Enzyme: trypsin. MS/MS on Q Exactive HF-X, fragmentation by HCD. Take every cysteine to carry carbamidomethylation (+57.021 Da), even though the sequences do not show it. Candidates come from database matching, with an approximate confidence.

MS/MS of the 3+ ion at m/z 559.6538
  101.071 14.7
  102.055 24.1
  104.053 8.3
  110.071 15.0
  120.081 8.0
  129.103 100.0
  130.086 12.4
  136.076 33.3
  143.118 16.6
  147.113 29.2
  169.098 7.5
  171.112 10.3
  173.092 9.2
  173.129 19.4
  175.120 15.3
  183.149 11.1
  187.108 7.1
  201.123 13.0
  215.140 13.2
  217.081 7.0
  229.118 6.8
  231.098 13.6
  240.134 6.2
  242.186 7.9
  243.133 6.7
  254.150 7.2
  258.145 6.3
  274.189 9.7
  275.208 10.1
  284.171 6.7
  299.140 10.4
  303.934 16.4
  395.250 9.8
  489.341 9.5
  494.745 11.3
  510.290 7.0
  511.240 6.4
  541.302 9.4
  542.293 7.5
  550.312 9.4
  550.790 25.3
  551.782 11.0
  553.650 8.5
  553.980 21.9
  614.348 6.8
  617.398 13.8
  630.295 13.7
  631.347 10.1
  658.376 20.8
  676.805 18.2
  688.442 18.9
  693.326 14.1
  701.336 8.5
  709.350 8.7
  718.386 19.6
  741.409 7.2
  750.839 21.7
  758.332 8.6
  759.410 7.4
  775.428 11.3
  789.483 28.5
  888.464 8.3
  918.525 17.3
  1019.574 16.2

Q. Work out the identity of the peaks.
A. y_1-H2O+ (129.103), y_1+ (147.113), y_7+ (789.483), imm E (102.055), precursor-NH3+++ (553.980), b_6+ (658.376), y_13++ (718.386), y_6+ (688.442), y_8+ (918.525), y_9+ (1019.574), imm Q (101.071), y_5+ (617.398), y_1-NH3+ (130.086), y_2+ (275.208), y_4+ (489.341), b_5-H2O+ (541.302), precursor-H2O+++ (553.650), b_8+ (888.464), b_2+ (242.186), b_7-H2O+ (741.409), y_9++ (510.290)

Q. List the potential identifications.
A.
#1 KITESVTETAQTIKK | 99%

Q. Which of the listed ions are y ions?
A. y1, y2, y4, y5, y6, y7, y8, y9 and y13.

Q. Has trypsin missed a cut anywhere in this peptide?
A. missed=2; after K1 and K14.

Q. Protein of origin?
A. Synapse-associated protein 1 (Syap1, Q9D5V6), residues 85 to 99.

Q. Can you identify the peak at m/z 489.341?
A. Assignment for m/z 489.341: y_4+, i.e. the last 4 residues (TIKK), charge 1+.